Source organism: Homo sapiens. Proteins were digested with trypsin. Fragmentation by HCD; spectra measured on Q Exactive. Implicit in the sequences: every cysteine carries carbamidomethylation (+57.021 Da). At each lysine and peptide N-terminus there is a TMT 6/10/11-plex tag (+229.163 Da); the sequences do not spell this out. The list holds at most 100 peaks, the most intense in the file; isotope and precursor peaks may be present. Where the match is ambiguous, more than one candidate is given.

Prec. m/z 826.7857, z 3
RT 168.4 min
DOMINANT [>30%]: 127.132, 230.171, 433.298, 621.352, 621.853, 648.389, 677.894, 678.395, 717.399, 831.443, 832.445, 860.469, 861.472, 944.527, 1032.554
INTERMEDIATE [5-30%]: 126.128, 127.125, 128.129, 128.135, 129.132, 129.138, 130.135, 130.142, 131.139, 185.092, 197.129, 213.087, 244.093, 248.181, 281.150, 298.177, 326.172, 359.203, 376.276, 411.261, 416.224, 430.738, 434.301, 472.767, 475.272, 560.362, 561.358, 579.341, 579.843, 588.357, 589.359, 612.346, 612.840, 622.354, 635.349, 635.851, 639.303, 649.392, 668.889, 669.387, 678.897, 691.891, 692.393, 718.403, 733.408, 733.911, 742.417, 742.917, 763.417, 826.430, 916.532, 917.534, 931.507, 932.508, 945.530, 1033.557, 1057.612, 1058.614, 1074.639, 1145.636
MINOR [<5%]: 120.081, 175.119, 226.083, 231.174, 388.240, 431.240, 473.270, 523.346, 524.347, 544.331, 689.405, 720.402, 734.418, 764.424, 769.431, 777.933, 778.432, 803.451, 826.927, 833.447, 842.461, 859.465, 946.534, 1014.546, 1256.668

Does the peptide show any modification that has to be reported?
Yes, as follows: oxidation on M9.

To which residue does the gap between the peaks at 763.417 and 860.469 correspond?
Observed difference: 97.052. Matching residue: proline (P). Residue mass: 97.053.

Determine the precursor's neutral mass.
Result 2477.335 Da; calc: (m/z − 1.00728) × 3.

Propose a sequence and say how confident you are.
GTSLENLIM[+15.9949]EITAPDSQGK [0.90]

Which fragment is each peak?
reporter: 126.128
reporter: 127.125
reporter: 127.132
reporter: 128.129
reporter: 128.135
reporter: 129.132
reporter: 129.138
reporter: 130.135
reporter: 130.142
reporter: 131.139
internal-PD-CO: 185.092
internal-PD: 213.087
internal-EN-H2O: 226.083
cleaved tag: 230.171
cleaved tag isotope: 231.174
internal-EN: 244.093
y1+: 376.276
b2+: 388.240
y6++: 430.738
y6++ isotope: 431.240
y2+: 433.298
y2+ isotope: 434.301
b3+: 475.272
y3-NH3+: 544.331
a4+: 560.362
y3+: 561.358
b4+: 588.357
b4+ isotope: 589.359
y4+: 648.389
y4+ isotope: 649.392
a5+: 689.405
b5+: 717.399
b5+ isotope: 718.403
y5+: 763.417
y5+ isotope: 764.424
a6+: 803.451
b6+: 831.443
b6+ isotope: 832.445
b6+ 2nd isotope: 833.447
y6-H2O+: 842.461
y6+: 860.469
y6+ isotope: 861.472
a7+: 916.532
a7+ isotope: 917.534
y7+: 931.507
y7+ isotope: 932.508
b7+: 944.527
b7+ isotope: 945.530
b7+ 2nd isotope: 946.534
y8-H2O+: 1014.546
y8+: 1032.554
y8+ isotope: 1033.557
b8+: 1057.612
b8+ isotope: 1058.614
y9+: 1145.636
y10-H2O+: 1256.668

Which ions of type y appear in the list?
y1, y2, y3, y4, y5, y6, y7, y8 and y9.

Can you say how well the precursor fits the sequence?
That is an error of +10.6 ppm, since the calculated m/z is 826.7769.

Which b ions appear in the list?
b2, b3, b4, b5, b6, b7 and b8.